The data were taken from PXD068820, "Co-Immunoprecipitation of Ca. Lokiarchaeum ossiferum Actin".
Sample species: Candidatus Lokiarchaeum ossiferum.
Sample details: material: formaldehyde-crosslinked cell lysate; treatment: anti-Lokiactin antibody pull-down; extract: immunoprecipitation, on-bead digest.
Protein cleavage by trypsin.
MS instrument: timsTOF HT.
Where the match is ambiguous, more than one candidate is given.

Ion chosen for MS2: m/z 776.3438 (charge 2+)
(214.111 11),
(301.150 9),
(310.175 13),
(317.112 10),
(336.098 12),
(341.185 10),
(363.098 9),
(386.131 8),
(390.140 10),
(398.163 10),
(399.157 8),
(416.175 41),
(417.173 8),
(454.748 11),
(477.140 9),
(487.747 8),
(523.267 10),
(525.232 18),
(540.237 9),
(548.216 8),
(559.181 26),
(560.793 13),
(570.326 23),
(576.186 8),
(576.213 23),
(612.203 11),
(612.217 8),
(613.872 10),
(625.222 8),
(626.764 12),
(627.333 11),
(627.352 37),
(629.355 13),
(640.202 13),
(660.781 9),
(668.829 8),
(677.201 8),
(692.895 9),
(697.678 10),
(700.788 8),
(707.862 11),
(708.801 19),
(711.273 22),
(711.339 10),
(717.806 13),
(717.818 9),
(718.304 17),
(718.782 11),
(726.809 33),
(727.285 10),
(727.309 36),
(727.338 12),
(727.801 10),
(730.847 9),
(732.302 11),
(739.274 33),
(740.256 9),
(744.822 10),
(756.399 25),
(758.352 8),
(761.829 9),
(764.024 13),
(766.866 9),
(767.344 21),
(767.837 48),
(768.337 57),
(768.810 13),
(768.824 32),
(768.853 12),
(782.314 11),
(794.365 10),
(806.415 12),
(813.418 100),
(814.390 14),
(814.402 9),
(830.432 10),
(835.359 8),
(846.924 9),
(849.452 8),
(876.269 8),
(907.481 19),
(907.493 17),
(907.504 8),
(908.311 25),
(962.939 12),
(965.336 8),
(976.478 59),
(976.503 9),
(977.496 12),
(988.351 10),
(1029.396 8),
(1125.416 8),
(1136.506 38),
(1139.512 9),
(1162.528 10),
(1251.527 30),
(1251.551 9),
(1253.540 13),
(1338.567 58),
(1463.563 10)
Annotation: 310.175 is y2 +YK, 570.326 is y4 +FL, 627.352 is y5 +G, 756.399 is y6 +E, 813.418 is y7 +G, 976.478 is y8 +Y, 1136.506 is y9 +C(cam), 1251.527 is y10 +D, 1338.567 is y11 +S, 726.809 is y12++ +N, 301.150 is b3 +VNS, 416.175 is b4 +D, 576.213 is b5 +C(cam), 739.274 is b6 +Y, 660.781 is y11-H2O++, 717.806 is y12-H2O++, 718.304 is y12-NH3++, 398.163 is b4-H2O, 399.157 is b4-NH3, 559.181 is b5-NH3, 908.311 is b8-NH3, 965.336 is b9-NH3, 548.216 is a5, 711.273 is a6, 767.344 is precursor-H2O++, 767.837 is precursor-NH3++, 317.112 is internal NSD, 363.098 is internal SDC(cam), 477.140 is internal NSDC(cam), 727.309 is y12++ isotope, 768.337 is precursor-NH3++ isotope
Peptide: VNSDC(cam)YGEGFLYK, secure, 99%
Formula: C69H98N16O23S
Monoisotopic mass: 1550.6711 Da
Mass error: +1.2 ppm
Explained intensity: 53%
Cleavages seen: 10 of 12
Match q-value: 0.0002
Measured neutral mass: 1550.673 Da
Order not fixed by the main ion series: F10-L11, Y12-K13